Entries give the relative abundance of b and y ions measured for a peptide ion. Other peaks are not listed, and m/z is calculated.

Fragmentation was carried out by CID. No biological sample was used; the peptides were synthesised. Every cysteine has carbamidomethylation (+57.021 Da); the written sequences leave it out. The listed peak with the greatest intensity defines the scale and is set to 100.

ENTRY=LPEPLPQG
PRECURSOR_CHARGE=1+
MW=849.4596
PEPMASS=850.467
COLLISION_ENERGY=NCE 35
Mass | relative abundance | Annotation
301.151 | 93 | y3
340.187 | 7 | b3
414.235 | 5 | y4
437.239 | 19 | b4
511.287 | 97 | y5
550.324 | 100 | b5
640.330 | 8 | y6
647.376 | 3 | b6
737.383 | 19 | y7
775.435 | 28 | b7
$$$$

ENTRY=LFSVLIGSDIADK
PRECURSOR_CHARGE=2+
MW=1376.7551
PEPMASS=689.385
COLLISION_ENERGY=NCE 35
Mass | relative abundance | Annotation
261.160 | 9 | b2
262.140 | 6 | y2
324.664 | 2 | y6(2+)
333.177 | 7 | y3
348.192 | 3 | b3
353.174 | 2 | y7(2+)
409.716 | 3 | y8(2+)
446.261 | 10 | y4
447.260 | 8 | b4
515.793 | 6 | y10(2+)
559.309 | 12 | y11(2+)
560.344 | 27 | b5
561.288 | 24 | y5
632.843 | 14 | y12(2+)
648.320 | 31 | y6
673.428 | 51 | b6
705.341 | 100 | y7
730.450 | 14 | b7
817.482 | 20 | b8
818.425 | 62 | y8
931.509 | 35 | y9
932.509 | 20 | b9
1030.578 | 6 | y10
1045.593 | 11 | b10
1116.630 | 9 | b11
1117.610 | 29 | y11
1231.657 | 7 | b12
1264.678 | 1 | y12
$$$$

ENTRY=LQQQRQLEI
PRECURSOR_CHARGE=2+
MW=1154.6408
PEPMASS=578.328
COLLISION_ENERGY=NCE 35
Mass | relative abundance | Annotation
242.150 | 21 | b2
261.145 | 7 | y2
370.208 | 3 | b3
374.229 | 3 | y3
391.717 | 3 | b6(2+)
448.259 | 24 | b7(2+)
457.756 | 14 | y7(2+)
498.267 | 3 | b4
502.287 | 3 | y4
512.780 | 100 | b8(2+)
521.786 | 14 | y8(2+)
654.368 | 10 | b5
658.388 | 14 | y5
782.427 | 10 | b6
786.447 | 10 | y6
895.511 | 55 | b7
914.505 | 31 | y7
1024.553 | 3 | b8
$$$$

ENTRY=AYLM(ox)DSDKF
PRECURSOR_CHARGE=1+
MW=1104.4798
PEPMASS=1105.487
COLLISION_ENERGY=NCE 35
Mass | relative abundance | Annotation
348.192 | 12 | b3
409.208 | 2 | y3
495.227 | 25 | b4
496.240 | 48 | y4
610.254 | 29 | b5
611.267 | 35 | y5
697.286 | 25 | b6
758.303 | 56 | y6
812.313 | 100 | b7
871.387 | 42 | y7
940.408 | 51 | b8
1034.450 | 3 | y8
$$$$

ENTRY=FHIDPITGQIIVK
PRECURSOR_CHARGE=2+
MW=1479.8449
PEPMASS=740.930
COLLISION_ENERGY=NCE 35
Mass | relative abundance | Annotation
246.181 | 1 | y2
285.135 | 51 | b2
359.265 | 2 | y3
398.219 | 33 | b3
472.349 | 2 | y4
484.811 | 1 | y9(2+)
505.259 | 2 | b9(2+)
513.246 | 49 | b4
561.801 | 3 | b10(2+)
610.298 | 3 | b5
618.343 | 3 | b11(2+)
657.429 | 8 | y6
667.396 | 23 | y12(2+)
723.382 | 24 | b6
758.477 | 7 | y7
824.430 | 4 | b7
871.561 | 3 | y8
881.452 | 1 | b8
968.614 | 100 | y9
1009.510 | 5 | b9
1083.641 | 70 | y10
1122.594 | 8 | b10
1196.725 | 76 | y11
1235.678 | 7 | b11
1334.747 | 6 | b12
$$$$

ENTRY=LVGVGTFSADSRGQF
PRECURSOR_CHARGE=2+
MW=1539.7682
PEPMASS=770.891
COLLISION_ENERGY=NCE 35
Mass | relative abundance | Annotation
270.181 | 7 | b3
351.166 | 5 | y3
369.250 | 12 | b4
426.271 | 3 | b5
507.267 | 8 | y4
507.736 | 2 | y9(2+)
527.319 | 6 | b6
558.259 | 3 | y10(2+)
586.770 | 6 | y11(2+)
594.299 | 39 | y5
595.812 | 11 | b12(2+)
624.323 | 2 | b13(2+)
636.304 | 15 | y12(2+)
664.815 | 61 | y13(2+)
674.387 | 29 | b7
688.352 | 100 | b14(2+)
709.326 | 28 | y6
714.349 | 13 | y14(2+)
761.419 | 25 | b8
780.363 | 23 | y7
832.456 | 5 | b9
867.396 | 73 | y8
947.483 | 21 | b10
1014.464 | 49 | y9
1034.515 | 3 | b11
1115.512 | 23 | y10
1172.533 | 89 | y11
1190.616 | 17 | b12
1247.638 | 6 | b13
1271.601 | 4 | y12
1328.623 | 20 | y13
$$$$

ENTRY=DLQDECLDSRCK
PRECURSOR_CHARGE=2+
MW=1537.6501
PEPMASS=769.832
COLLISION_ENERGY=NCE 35
Mass | relative abundance | Annotation
229.118 | 2 | b2
307.143 | 4 | y2
357.177 | 5 | b3
463.245 | 5 | y3
469.713 | 4 | y7(2+)
472.204 | 9 | b4
534.234 | 20 | y8(2+)
550.277 | 71 | y4
591.748 | 14 | y9(2+)
601.246 | 10 | b5
655.777 | 20 | y10(2+)
665.304 | 25 | y5
696.780 | 1 | b11(2+)
712.319 | 100 | y11(2+)
761.277 | 44 | b6
778.388 | 7 | y6
874.361 | 7 | b7
938.418 | 36 | y7
989.388 | 11 | b8
1067.461 | 34 | y8
1182.488 | 27 | y9
1232.521 | 10 | b10
1310.546 | 3 | y10
1392.552 | 5 | b11
$$$$